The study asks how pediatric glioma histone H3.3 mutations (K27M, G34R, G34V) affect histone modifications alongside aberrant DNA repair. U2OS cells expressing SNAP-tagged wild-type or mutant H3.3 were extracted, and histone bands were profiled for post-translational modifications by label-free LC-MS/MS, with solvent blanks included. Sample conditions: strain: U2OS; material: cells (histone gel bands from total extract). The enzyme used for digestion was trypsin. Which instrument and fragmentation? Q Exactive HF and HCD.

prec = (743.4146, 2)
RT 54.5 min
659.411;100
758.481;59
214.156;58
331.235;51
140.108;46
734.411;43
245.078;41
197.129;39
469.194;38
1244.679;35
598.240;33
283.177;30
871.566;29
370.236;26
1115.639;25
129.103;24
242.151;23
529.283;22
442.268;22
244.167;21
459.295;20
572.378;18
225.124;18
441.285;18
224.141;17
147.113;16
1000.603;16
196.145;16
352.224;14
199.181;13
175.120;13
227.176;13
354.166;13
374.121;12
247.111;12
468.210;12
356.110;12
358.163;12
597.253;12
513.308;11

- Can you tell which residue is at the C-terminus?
  Lysine, i.e. K.

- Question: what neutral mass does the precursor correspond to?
  Mass (neutral) 1484.815 Da, computed as (m/z − 1.00728) × 2.

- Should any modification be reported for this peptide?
  The answer is yes: propionylation on K11.

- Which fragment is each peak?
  {"y(1) +K": 147.113, "y(2) +K[Propionyl]": 331.235, "y(3) +Q": 459.295, "y(4) +L": 572.378, "y(5) +S": 659.411, "y(6) +V": 758.481, "y(7) +L": 871.566, "y(8) +E": 1000.603, "y(9) +D": 1115.639, "y(10) +E": 1244.679, "b(2) +QL": 242.151, "y(1)-H2O": 129.103, "y(3)-H2O": 441.285, "y(3)-NH3": 442.268, "b(2)-H2O": 224.141, "b(2)-NH3": 225.124, "b(3)-NH3": 354.166, "b(4)-H2O": 468.210, "b(4)-NH3": 469.194, "b(5)-H2O": 597.253, "b(5)-NH3": 598.240, "a(2)": 214.156, "p-H2O++": 734.411, "int(ED)": 245.078, "int(EDE-H2O)": 356.110, "int(LED)": 358.163, "int(EDE)": 374.121, "int(SLQK[Propionyl])": 513.308}

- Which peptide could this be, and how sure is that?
  QLEDELVSLQK[Propionyl]K (confidence 0.90)

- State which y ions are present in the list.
  y1, y2, y3, y4, y5, y6, y7, y8, y9 and y10.

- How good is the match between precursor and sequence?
  Compared with the calculated m/z (743.4116), the error amounts to +4.1 ppm.

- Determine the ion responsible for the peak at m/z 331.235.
  The m/z 331.235 peak is y(2), meaning the last 2 residues (KK), charge 1+.

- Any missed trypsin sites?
  No missed cleavages.